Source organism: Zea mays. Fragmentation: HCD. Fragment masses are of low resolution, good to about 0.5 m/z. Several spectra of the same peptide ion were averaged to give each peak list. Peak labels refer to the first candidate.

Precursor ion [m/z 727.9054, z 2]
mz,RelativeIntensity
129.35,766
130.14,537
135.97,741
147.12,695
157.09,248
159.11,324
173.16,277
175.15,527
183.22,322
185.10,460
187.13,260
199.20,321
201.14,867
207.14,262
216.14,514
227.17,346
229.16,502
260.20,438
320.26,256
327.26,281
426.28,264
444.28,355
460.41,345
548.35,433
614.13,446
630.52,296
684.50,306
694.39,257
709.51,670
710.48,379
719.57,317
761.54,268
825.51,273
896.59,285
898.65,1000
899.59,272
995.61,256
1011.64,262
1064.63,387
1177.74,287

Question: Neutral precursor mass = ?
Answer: Neutral mass: 1453.796 Da; formula: (m/z − 1.00728) × 2.

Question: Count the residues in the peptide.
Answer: 13 residues long.

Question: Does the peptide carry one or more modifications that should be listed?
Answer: None to report.

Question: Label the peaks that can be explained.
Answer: 147.12 y1, 201.14 a2, 229.16 b2, 260.20 y2, 426.28 b4-H2O, 444.28 b4, 460.41 y4, 614.13 y11++, 630.52 y6, 694.39 b6, 761.54 y7, 825.51 b7, 896.59 b8, 898.65 y8, 899.59 y8 isotope, 995.61 b9, 1011.64 y9, 1177.74 b11-H2O

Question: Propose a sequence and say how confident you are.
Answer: DLSQIHMAVSILK (very high, 99%)

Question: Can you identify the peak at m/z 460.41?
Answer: The ion y4 gives the peak at m/z 460.41; it corresponds to the last 4 residues (SILK), charge 1+.